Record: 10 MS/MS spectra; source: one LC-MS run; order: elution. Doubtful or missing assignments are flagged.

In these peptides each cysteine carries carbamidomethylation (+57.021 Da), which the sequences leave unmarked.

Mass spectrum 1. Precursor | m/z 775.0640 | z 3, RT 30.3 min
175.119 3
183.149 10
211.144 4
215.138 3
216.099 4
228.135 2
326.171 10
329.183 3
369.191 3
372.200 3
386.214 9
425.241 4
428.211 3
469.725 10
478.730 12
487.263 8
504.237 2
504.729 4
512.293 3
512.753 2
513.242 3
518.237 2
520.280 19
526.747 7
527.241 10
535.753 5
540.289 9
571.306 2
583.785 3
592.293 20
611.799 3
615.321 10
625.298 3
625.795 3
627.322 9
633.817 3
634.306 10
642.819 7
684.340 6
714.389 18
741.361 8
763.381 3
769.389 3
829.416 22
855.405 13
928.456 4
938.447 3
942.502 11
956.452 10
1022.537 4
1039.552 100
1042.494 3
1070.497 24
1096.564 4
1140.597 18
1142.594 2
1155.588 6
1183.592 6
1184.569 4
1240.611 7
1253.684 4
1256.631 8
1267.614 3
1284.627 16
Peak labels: -
Top hit: unassigned

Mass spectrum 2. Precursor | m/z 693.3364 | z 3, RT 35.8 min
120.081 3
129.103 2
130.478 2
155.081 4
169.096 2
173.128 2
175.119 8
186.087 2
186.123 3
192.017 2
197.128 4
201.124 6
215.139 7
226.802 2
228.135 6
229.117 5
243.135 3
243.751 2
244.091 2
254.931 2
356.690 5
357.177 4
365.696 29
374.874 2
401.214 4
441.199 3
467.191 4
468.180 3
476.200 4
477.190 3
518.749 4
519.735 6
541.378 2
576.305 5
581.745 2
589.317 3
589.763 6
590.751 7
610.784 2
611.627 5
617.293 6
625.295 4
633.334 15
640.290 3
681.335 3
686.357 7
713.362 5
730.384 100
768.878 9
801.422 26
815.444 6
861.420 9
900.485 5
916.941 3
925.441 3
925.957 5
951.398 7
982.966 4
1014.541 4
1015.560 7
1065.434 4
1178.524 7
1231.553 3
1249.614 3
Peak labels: -
Top hit: no peptide assigned

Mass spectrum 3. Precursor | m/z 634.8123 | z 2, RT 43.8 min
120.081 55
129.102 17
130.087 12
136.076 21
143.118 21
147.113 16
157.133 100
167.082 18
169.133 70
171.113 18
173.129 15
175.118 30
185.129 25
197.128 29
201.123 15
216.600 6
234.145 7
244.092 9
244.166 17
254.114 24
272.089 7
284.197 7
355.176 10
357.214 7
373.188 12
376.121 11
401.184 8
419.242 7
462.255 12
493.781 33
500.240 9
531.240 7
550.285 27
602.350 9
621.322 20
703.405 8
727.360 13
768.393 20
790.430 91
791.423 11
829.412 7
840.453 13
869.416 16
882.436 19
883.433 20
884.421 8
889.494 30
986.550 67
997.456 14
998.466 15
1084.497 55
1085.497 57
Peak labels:
* 120.081 = Imm-F
* 157.133 = a2
* 175.118 = y1
* 185.129 = b2
* 244.166 = a3
* 419.242 = y3
* 550.285 = y4
* 621.322 = y5
* 768.393 = y6
* 882.436 = y7
* 883.433 = y7 isotope
* 997.456 = y8
* 998.466 = y8 isotope
* 1084.497 = y9
* 1085.497 = y9 isotope
Top hit: AISN[Deamidated]NFAMLMR - 85% or AISNN[Deamidated]FAMLMR - 15%
Elemental formula: C54H89N15O16S2
Precursor mass error: +3.7 ppm
Intensity explained: 41%
Bonds covered: 8 of 10
Organism: Olea europaea
Order taken from the database: A1-I2, L9-M10

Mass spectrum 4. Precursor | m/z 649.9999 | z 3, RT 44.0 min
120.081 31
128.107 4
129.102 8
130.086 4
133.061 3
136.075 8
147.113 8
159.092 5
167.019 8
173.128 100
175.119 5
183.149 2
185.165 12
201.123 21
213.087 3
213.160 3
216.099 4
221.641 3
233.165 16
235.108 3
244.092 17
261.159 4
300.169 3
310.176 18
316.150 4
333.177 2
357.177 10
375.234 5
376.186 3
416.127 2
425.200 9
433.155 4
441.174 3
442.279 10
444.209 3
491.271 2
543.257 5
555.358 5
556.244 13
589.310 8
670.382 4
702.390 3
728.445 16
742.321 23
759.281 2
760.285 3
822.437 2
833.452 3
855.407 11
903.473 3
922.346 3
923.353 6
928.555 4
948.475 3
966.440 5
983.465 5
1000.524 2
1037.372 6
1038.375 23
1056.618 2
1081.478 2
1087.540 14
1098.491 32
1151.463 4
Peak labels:
* 120.081 = Imm-F
* 136.075 = Imm-Y
* 175.119 = y1
* 221.641 = y4++
* 442.279 = y4
* 543.257 = y10-NH3++
* 555.358 = y5
* 589.310 = b5
* 670.382 = y6
* 702.390 = b6
* 833.452 = y7
* 903.473 = b9
* 948.475 = y8
* 1000.524 = b10
Top hit: RDAVFLSGGPDYDIPLGR - 95%
Elemental formula: C87H134N24O27
Precursor mass error: -3.7 ppm
Intensity explained: 16%
Bonds covered: 9 of 17
Organism: Olea europaea
Order taken from the database: R1-F5, S7-G9, P15-G17

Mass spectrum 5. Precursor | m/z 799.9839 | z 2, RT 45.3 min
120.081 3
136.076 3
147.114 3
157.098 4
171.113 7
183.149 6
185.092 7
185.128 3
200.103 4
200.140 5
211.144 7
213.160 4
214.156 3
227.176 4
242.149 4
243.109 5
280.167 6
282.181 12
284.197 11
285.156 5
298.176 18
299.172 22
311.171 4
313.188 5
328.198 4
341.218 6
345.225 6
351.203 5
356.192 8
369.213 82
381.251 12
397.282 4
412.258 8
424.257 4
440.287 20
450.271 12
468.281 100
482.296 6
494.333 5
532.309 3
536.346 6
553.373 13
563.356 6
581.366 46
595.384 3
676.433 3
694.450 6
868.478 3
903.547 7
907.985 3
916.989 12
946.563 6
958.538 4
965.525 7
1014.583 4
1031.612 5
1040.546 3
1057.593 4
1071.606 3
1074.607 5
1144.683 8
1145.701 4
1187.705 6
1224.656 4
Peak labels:
* 147.114 = y1
* 171.113 = b2
* 299.172 = b3
* 412.258 = b4
* 532.309 = y4
* 946.563 = y8
* 1057.593 = y9-NH3
* 1074.607 = y9
* 1187.705 = y10
Top hit: VAQLLQSTLIDK[Carbamyl]VK - 30% or VAQLLQSTLIDKVK[Carbamyl] - 10% or other - 60%

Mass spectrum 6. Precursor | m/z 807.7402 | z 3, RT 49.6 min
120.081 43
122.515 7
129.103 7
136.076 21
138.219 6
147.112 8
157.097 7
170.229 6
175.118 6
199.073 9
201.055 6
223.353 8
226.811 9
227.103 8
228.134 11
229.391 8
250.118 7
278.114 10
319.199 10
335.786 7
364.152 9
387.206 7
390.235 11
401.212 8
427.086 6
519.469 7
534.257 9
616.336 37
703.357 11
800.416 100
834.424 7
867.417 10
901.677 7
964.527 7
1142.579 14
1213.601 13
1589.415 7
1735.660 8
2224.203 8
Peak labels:
* 120.081 = Imm-F
* 129.103 = y1-H2O
* 136.076 = Imm-Y
* 147.112 = y1
* 199.073 = b2-H2O
* 227.103 = int PE
* 228.134 = int IN
* 250.118 = int NY-CO
* 278.114 = int NY
* 319.199 = y3
* 364.152 = b3
* 390.235 = y4
* 534.257 = b5
* 616.336 = y6
* 703.357 = y7
* 800.416 = y8
* 1142.579 = y11
* 1213.601 = y12
Top hit: ESFIGINYGQVADNLPSPEATAK - 90%
Elemental formula: C107H165N27O37
Precursor mass error: +5.3 ppm
Intensity explained: 69%
Bonds covered: 10 of 22
Organism: Olea europaea
Order taken from the database: E1-F3, I4-G5, I6-V11, D13-L15, P18-E19, T21-A22

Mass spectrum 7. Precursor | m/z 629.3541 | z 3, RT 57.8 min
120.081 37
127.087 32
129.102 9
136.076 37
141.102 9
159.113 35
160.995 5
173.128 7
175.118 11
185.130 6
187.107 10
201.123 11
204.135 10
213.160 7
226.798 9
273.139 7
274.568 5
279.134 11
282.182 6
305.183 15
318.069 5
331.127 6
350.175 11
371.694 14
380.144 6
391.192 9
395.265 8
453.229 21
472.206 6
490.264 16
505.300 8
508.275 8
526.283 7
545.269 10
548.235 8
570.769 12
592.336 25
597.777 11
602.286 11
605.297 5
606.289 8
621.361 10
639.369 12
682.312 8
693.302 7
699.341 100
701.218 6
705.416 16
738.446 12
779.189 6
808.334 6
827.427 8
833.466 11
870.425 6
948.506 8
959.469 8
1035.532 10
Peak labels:
* 129.102 = y1-H2O
* 187.107 = y2-NH3
* 201.123 = y4-NH3++
* 204.135 = y2
* 305.183 = y3
* 331.127 = int SN[Deamidated]GA
* 505.300 = y5
* 508.275 = b5-H2O
* 526.283 = b5
* 592.336 = y6
* 621.361 = b6-H2O
* 639.369 = b6
* 705.416 = y7
* 738.446 = b7
* 833.466 = y9
* 948.506 = y10
* 1035.532 = y11
Top hit: EPVTVLVLSN[Deamidated]GALSSITGK - 90%
Elemental formula: C83H144N20O29
Precursor mass error: -0.2 ppm
Intensity explained: 26%
Bonds covered: 11 of 18
Organism: Olea europaea
Order taken from the database: E1-V5, G11-A12, S15-I16, G18-K19

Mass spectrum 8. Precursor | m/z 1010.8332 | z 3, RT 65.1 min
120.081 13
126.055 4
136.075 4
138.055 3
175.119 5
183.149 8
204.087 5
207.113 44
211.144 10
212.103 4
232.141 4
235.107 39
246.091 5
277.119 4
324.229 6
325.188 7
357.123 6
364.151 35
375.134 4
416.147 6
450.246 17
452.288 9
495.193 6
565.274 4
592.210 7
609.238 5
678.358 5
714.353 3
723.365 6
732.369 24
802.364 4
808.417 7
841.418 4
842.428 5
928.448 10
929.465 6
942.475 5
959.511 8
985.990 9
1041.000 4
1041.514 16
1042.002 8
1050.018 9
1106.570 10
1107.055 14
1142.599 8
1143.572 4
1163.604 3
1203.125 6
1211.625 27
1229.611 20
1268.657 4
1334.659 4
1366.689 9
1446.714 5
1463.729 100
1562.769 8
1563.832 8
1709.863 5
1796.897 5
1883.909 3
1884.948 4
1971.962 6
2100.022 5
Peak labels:
* 120.081 = Imm-F
* 136.075 = Imm-Y
* 175.119 = y1
* 232.141 = y2
* 928.448 = y14++
* 1562.769 = b14
Top hit: YGALVRPGLCSPQYRFYLQFM[Oxidation]FSGR via the M+1 peak - 40% or other - 60%

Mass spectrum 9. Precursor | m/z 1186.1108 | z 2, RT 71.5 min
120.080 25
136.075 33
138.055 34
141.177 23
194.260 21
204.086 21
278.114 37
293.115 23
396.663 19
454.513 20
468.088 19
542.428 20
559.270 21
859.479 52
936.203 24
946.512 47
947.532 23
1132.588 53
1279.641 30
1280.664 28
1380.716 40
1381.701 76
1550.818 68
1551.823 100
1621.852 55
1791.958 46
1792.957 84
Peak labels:
* 120.080 = Imm-F
* 136.075 = Imm-Y
* 278.114 = int YN
* 859.479 = y7
* 946.512 = y8
* 1132.588 = y9
* 1380.716 = y11
* 1550.818 = y13
* 1551.823 = y13 isotope
* 1621.852 = y14
* 1791.958 = y16
* 1792.957 = y16 isotope
Top hit: AMYNVGLAGLTFWSPNVNIFR via the M+1 peak - 90%
Elemental formula: C111H164N28O28S
Intensity explained: 61%
Bonds covered: 7 of 20
Organism: Olea europaea
Order taken from the database: A1-V5, G6-L7, G9-L10, T11-F12, P15-R21

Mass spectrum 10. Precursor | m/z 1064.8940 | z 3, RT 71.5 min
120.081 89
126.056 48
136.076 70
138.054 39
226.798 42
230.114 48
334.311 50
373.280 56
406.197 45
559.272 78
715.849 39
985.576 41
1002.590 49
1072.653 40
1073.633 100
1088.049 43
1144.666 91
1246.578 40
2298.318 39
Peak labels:
* 120.081 = Imm-F
* 373.280 = y3
* 985.576 = y9-NH3
* 1002.590 = y9
* 1073.633 = y10
* 1144.666 = y11
Top hit: ALSDLAGGGSSLSNEAAIFSSLAAQN[Deamidated]SVTVLLK - 40% or ALSDLAGGGSSLSNEAAIFSSLAAQ[Deamidated]NSVTVLLK - 20% or other - 40%

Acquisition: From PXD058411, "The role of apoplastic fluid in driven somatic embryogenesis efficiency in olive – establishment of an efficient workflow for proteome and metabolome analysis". Species: Olea europaea subsp. europaea. The digestion used trypsin. Acquisition instrument: Orbitrap Exploris 240.